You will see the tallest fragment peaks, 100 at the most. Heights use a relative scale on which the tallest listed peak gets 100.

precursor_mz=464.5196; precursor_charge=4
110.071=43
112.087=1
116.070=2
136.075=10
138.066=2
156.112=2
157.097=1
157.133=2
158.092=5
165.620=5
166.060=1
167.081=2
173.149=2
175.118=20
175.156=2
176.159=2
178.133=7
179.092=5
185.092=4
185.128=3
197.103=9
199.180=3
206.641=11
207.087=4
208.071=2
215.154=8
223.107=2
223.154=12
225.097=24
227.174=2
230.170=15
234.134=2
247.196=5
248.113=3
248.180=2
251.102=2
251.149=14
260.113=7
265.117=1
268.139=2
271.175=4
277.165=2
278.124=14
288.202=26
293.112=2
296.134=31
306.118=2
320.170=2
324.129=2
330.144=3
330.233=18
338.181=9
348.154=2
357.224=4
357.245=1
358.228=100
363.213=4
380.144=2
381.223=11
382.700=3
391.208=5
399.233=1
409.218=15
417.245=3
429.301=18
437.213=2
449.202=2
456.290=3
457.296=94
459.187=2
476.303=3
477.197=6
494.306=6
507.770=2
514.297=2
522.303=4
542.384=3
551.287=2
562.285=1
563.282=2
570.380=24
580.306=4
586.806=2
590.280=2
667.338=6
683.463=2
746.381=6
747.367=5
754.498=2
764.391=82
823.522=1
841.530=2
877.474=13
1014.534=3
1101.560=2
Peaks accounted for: 175.12 (y1 +R) | 288.20 (y2 +L) | 417.25 (y3 +E) | 580.31 (y4 +Y) | 667.34 (y5 +S) | 764.39 (y6 +P) | 382.70 (y6^2) | 877.47 (y7 +L) | 1014.53 (y8 +H) | 507.77 (y8^2) | 1101.56 (y9 +S) | 551.29 (y9^2) | 586.81 (y10^2 +A) | 358.23 (b1 +[TMT6plex]-Q) | 457.30 (b2 +V) | 570.38 (b3 +L) | 683.46 (b4 +I) | 754.50 (b5 +A) | 841.53 (b6 +S) | 158.09 (y1-NH3) | 271.18 (y2-NH3) | 399.23 (y3-H2O) | 563.28 (y4-NH3) | 746.38 (y6-H2O) | 747.37 (y6-NH3) | 823.52 (b6-H2O) | 330.23 (a1) | 429.30 (a2) | 542.38 (a3) | 157.10 (int. PS-CO) | 157.13 (int. IA-CO) | 167.08 (int. PS-H2O) | 185.09 (int. PS) | 185.13 (int. IA) | 197.10 (int. SH-CO) | 199.18 (int. LI-CO) | 207.09 (int. SH-H2O) | 223.11 (int. SY-CO) | 223.15 (int. HL-CO) | 225.10 (int. SH) | 227.17 (int. LI) | 251.10 (int. SY) | 251.15 (int. HL) | 265.12 (int. YE-CO) | 278.12 (int. ASH-H2O) | 293.11 (int. YE) | 296.13 (int. ASH) | 320.17 (int. SHL-H2O) | 330.14 (int. PSY-H2O) | 338.18 (int. SHL) | 348.15 (int. PSY) | 380.14 (int. SYE) | 409.22 (int. IASH) | 477.20 (int. PSYE) | 590.28 (int. PSYEL) | 110.07 (Imm-H) | 112.09 (Imm-R-NH3) | 136.08 (Imm-Y) | 230.17 (cleaved tag)
Best candidate: [TMT6plex]-QVLIASHLPSYELR
Assignment confidence: confident
Modified residues: a TMT 6/10/11-plex tag on the N-terminus | Chemical formula: C82[13C]4H140N21[15N]O23 | Theoretical neutral mass: 1854.0566 Da | Intensity explained: 84% | Backbone bonds with an ion: 13 of 13

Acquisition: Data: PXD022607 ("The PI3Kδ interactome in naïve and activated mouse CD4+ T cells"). organism=Mus musculus. Conditions of this sample: material: CD4+ T cell blasts; extract: streptavidin affinity purification; mixed: p110δ-AviTag vs control pull-down, unstimulated vs TCR-stimulated. The proteins had been digested by trypsin. For these measurements the instrument was Q Exactive Plus and fragmentation was done by HCD.